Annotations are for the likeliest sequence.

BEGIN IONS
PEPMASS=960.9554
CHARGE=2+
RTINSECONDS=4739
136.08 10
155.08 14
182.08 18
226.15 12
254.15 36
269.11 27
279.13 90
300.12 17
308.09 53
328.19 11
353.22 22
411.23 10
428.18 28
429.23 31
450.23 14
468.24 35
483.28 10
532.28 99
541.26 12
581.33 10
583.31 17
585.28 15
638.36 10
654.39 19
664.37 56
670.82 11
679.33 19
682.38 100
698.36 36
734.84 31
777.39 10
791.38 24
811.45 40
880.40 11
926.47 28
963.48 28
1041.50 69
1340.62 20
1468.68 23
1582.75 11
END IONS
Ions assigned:
immonium Y: 136.08
y1: 182.08
y2: 269.11
DPS internal: 300.12
PSDQ internal: 428.18
PSDQL internal: 541.26
b5: 585.28
b12^2: 670.82
b6: 698.36
b13^2: 734.84
b14^2: 791.38
b7: 811.45
y8: 880.40
b8: 926.47
b9: 1041.50
b12: 1340.62
b13: 1468.68
Likeliest peptide: YIGHNIIDDPSDQLASY
Assignment confidence: confident, 99%
Runners-up: none close
PTMs: none
Formula: C85H125N21O30
Precursor error: +3.2 ppm
Backbone bonds with an ion: 10 of 16
Measured neutral mass: 1919.896 Da
Order not fixed by the main ion series: Y1-N5, P10-D12

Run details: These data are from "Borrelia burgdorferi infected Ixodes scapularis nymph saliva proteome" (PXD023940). Conditions of this sample: organism: Ixodes scapularis; material: saliva. Protease: trypsin. For these measurements the instrument was Q Exactive.